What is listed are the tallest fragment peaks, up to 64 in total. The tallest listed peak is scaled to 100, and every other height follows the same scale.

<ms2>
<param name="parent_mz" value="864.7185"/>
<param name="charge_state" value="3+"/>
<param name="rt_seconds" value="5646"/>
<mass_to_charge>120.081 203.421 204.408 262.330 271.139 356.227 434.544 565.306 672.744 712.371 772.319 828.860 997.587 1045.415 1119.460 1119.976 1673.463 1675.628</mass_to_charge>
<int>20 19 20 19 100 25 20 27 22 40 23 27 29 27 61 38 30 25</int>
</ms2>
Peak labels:
y4: 565.31
y5: 712.37
y17²⁺: 1045.42
b2: 356.23
imm. F: 120.08
Candidate: IK[+114.0429]FGDFDIEDSDSC[+57.0215]HFNYLR - 60%
Neutral mass: 2591.134 Da

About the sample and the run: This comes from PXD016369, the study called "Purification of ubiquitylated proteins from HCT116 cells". Source species: Homo sapiens. Enzyme used for proteolysis: trypsin. Mass spectrometer used: Q Exactive.